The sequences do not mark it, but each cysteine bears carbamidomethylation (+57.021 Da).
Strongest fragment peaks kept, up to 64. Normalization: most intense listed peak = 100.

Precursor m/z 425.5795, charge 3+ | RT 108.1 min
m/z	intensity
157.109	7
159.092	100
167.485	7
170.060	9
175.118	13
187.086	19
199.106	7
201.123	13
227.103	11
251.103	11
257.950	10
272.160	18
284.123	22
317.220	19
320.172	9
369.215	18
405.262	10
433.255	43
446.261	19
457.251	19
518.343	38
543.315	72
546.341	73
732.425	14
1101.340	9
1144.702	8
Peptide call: RYIIWPEGLK (confidence 0.99)
Modifications: none; Monoisotopic mass: 1273.7183 Da; Precursor mass error: -1.3 ppm; Matched intensity: 76%; Bond coverage: 6 of 9; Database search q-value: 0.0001; Protein: Large ribosomal subunit protein uL2 (rplB, O66434); Position in protein: 118-127
Interpreted peaks:
159.092 → Imm-W
546.341 → b4
543.315 → y5
433.255 → b3
518.343 → a4
284.123 → int(PEG)
317.220 → y3
446.261 → y4
272.160 → y5 2+
732.425 → b5
227.103 → int(PE)
405.262 → a3
320.172 → b2
199.106 → int(PE-CO)

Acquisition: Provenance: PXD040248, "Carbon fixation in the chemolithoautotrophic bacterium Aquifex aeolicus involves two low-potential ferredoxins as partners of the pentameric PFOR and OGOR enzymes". Organism: Aquifex aeolicus. Digest: trypsin. The measurements used Q Exactive as the mass spectrometer and HCD for fragmentation.